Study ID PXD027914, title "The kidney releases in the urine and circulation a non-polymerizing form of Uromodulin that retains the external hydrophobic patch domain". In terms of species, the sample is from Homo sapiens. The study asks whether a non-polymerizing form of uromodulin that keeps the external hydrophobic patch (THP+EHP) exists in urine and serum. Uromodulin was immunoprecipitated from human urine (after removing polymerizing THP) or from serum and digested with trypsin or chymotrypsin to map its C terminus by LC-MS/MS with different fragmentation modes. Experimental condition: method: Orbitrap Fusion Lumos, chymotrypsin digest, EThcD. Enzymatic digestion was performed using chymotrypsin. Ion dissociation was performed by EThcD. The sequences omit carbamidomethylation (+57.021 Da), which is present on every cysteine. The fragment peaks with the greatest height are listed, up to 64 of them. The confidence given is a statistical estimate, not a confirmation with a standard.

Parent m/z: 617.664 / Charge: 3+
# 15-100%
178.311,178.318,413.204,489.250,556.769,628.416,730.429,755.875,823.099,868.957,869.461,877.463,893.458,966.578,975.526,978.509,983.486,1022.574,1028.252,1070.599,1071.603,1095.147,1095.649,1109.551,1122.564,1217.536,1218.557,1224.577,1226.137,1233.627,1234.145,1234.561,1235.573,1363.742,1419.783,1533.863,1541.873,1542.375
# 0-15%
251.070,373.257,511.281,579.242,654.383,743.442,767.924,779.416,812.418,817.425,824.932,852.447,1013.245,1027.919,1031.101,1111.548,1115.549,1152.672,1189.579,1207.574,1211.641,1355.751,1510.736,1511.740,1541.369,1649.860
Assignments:
m/z 628.416: z6
m/z 743.442: z7 +D
m/z 975.526: z9 +TM
m/z 1122.564: z10 +M[+15.9949]
m/z 1363.742: z12 +LK
m/z 824.932: z15(2+) +MPG
m/z 489.250: c5
m/z 730.429: c7 +LK
m/z 877.463: c8 +M[+15.9949]
m/z 978.509: c9 +T
m/z 1109.551: c10 +M
m/z 1224.577: c11 +D
m/z 1510.736: c14 +KTG
m/z 755.875: c14(2+)
m/z 812.418: c15(2+) +L
m/z 868.957: c16(2+) +L
m/z 1649.860: z15+1
m/z 869.461: c16(2+) isotope
m/z 1511.740: c14 isotope
Top candidate: SVMPGLKM[+15.9949]TMDKTGLLL (99%)
Formula: C80H143N19O24S3 | Calculated mass: 1849.9715 Da | From protein: Inter-alpha-trypsin inhibitor heavy chain H4 (ITIH4, Q14624) | Protein positions: 820-836 | Taxon: Homo sapiens | Measured neutral mass: 1849.970 Da | Stretches of unproven order: S1-V2, M3-G5, L6-K7, K12-G14